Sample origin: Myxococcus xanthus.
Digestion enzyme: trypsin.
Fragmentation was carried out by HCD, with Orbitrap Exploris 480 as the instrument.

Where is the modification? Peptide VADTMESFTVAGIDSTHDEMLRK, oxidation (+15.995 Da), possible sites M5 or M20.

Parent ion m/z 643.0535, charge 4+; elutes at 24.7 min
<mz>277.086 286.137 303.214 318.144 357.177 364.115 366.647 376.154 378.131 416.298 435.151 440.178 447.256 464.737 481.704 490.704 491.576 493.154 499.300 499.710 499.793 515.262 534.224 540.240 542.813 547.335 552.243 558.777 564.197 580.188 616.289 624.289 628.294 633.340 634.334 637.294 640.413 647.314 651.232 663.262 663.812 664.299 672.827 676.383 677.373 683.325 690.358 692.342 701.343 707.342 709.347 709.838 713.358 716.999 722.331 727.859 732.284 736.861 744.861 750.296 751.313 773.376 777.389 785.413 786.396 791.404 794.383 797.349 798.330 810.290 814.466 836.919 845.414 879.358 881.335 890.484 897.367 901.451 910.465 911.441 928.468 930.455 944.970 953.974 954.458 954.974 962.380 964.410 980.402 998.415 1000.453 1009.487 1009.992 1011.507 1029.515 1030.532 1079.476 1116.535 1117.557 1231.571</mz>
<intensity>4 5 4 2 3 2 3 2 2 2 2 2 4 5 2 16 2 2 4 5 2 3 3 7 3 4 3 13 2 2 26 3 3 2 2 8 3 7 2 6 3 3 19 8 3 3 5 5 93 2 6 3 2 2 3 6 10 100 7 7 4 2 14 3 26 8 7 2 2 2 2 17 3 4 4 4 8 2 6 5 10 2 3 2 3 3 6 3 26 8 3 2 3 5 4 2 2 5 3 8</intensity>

The site turns out to be M5: VADTM(ox)ESFTVAGIDSTHDEMLRK. y10^2 at 616.289, y12^2 at 701.343 and y13^2 at 736.861 can be matched with the modification on M5, but not with it on M20.

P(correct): 99%
What each peak is: internal-M(ox)E at 277.086; b3 at 286.137; y2 at 303.214; internal-AGID at 357.177; internal-DTM(ox) at 364.115; internal-TM(ox)E at 378.131; y3 at 416.298; internal-ADTM(ox) at 435.151; y7^2 at 464.737; y13^3 at 491.576; y8^2 at 515.262; b5 at 534.224; y4 at 547.335; y9^2 at 558.777; y10^2 at 616.289; b6 at 663.262; y11^2 at 672.827; y5 at 676.383; y12-H2O^2 at 692.342; y12^2 at 701.343; y13-H2O^2 at 727.859; b7-H2O at 732.284; y13^2 at 736.861; b7 at 750.296; y14-H2O^2 at 777.389; y14^2 at 786.396; y6 at 791.404; y15^2 at 836.919; b8-H2O at 879.358; b8 at 897.367; y16-H2O^2 at 901.451; y7-NH3 at 911.441; y7 at 928.468; y17-H2O^2 at 944.970; y17^2 at 953.974; b9-H2O at 980.402; b9 at 998.415; y18-H2O^2 at 1009.487; y18-H2O^2 iso1 at 1009.992; y8-H2O at 1011.507; y8 at 1029.515; b10-H2O at 1079.476; y9 at 1116.535; y10 at 1231.571